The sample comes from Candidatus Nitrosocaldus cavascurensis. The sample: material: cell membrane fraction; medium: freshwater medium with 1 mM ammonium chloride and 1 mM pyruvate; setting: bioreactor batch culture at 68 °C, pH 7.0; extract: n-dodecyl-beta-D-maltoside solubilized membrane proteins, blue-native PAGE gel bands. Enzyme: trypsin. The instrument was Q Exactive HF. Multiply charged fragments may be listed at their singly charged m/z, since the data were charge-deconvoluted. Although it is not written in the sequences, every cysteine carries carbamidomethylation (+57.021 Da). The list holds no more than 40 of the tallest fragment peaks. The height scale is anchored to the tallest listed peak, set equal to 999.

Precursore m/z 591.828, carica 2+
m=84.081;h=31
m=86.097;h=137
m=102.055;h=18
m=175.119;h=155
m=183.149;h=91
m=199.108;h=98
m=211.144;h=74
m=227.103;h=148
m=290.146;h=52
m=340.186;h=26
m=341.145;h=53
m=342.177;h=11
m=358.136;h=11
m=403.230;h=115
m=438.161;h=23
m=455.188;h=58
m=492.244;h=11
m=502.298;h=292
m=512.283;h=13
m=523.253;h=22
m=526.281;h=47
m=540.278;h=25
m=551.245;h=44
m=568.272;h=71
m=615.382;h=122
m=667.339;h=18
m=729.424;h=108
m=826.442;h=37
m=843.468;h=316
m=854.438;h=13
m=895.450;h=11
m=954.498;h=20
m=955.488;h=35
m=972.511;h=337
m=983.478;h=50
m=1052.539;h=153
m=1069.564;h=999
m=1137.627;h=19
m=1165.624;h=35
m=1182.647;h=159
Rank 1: LPENNIVIDR
Match confidence: confident
Theoretical neutral mass: 1181.6404 Da
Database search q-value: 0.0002
Source protein: Peptidase (NCAV_1581, A0A2K5ASW6)
Species: Candidatus Nitrosocaldus
Residues the ladder does not order: none
Assigned peaks: imm(L/I) = 86.097 | imm(E) = 102.055 | y1 = 175.119 | a2 = 183.149 | int PE-CO = 199.108 | b2 = 211.144 | int PE = 227.103 | y2 = 290.146 | b3 = 340.186 | int PEN = 341.145 | int NNI = 342.177 | int ENN = 358.136 | y3 = 403.230 | int PENN = 455.188 | y4 = 502.298 | y9-H2O(2+) = 526.281 | a5 = 540.278 | b5-NH3 = 551.245 | b5 = 568.272 | y5 = 615.382 | int PENNIV = 667.339 | y6 = 729.424 | y7-NH3 = 826.442 | y7 = 843.468 | y8-H2O = 954.498 | y8-NH3 = 955.488 | y8 = 972.511 | y9-NH3 = 1052.539 | y9 = 1069.564 | p = 1182.647